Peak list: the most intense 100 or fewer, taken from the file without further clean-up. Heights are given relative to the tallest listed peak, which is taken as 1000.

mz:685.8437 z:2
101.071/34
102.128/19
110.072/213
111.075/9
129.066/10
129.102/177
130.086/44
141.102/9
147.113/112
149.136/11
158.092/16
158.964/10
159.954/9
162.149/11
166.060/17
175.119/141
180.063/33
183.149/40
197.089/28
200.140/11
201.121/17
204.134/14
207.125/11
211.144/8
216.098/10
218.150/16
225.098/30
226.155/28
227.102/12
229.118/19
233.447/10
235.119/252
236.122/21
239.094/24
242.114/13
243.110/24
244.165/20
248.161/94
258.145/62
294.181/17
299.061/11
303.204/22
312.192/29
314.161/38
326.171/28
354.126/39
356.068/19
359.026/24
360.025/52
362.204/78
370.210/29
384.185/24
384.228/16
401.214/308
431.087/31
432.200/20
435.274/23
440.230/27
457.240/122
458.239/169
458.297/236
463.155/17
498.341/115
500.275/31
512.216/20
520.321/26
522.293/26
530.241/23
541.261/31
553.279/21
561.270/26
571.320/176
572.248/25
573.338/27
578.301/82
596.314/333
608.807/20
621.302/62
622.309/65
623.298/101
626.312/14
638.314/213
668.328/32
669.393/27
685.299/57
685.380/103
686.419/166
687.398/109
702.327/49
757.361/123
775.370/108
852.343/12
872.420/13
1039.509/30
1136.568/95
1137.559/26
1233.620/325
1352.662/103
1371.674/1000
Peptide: HPPSLQDPHSQK (confidence 99%)
Molecular formula: C59H91N19O19
Precursor mass error: -0.7 ppm
Cleavages seen: 7 of 11
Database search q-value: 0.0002
Protein match: Uncharacterized protein tnxba isoform X1 (tnxba, A0AC58HJB9)
Precursor neutral mass: 1369.673 Da
Residues the ladder does not order: S4-D7, S10-Q11
Assignments: Imm-Q at 101.07; Imm-H at 110.07; Imm-H isotope at 111.08; y1-H2O at 129.10; y1-NH3 at 130.09; y1 at 147.11; a2 at 207.13; b2 at 235.12; b2 isotope at 236.12; y2-NH3 at 258.15; b3-H2O at 314.16; y3 at 362.20; internal PSLQD at 541.26; y5-H2O at 578.30; y5 at 596.31; y11-NH3++ at 608.81; internal PPSLQD at 638.31; b7-H2O at 757.36; b7 at 775.37; b8 at 872.42; y9 at 1039.51; y10 at 1136.57; y11 at 1233.62

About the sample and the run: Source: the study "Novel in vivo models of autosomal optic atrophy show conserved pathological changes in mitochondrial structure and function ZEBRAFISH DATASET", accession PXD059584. Taxonomy: Danio rerio. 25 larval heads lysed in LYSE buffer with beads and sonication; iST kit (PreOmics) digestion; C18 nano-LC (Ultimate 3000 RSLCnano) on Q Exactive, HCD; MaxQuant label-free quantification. Sample conditions: material: larval heads. Digestion enzyme: trypsin. These spectra were measured on Q Exactive. Where isotope peaks gave a fragment's charge, it was converted to its singly charged m/z.